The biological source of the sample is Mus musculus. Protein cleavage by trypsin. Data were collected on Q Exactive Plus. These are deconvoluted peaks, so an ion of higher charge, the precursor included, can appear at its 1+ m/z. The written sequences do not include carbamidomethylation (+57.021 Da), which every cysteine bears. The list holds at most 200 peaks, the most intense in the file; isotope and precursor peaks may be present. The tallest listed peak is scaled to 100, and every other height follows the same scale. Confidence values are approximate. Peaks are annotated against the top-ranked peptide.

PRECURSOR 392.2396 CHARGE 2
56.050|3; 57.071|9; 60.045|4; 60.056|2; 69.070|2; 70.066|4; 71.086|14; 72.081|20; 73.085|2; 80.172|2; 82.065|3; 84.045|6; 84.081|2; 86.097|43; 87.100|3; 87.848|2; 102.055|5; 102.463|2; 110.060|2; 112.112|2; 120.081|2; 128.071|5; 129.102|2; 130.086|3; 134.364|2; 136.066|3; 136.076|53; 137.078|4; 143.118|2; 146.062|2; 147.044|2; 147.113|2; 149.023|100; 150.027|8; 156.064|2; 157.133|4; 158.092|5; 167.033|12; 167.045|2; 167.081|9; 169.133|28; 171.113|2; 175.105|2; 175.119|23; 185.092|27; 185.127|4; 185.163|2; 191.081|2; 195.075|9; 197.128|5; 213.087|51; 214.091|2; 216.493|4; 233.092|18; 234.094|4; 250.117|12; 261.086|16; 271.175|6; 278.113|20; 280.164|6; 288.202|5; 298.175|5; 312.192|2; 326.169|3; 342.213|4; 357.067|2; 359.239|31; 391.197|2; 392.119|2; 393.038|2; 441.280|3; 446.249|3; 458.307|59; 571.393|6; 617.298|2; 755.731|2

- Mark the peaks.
  72.08 imm(V)
73.09 imm(V) M+1
84.05 imm(E-H2O)
86.10 imm(L/I)
87.10 imm(L/I) M+1
102.06 imm(E)
128.07 a1
143.12 int(GI-CO)
156.06 b1
157.13 int(AL-CO)
158.09 y1-NH3
171.11 int(GI)
175.12 y1
185.09 a2
185.13 int(AL)
195.08 b2-H2O
213.09 b2
214.09 b2 M+1
271.18 y2-NH3
288.20 y2
298.18 a3
326.17 b3
342.21 y3-NH3
359.24 y3
441.28 y4-NH3
458.31 y4
571.39 y5

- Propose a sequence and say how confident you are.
  [Delta:H(2)C(2)]-EGIVALR, fairly high

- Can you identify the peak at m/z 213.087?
  m/z 213.087 is identified as b2, representing the first 2 residues (EG), charge 1+.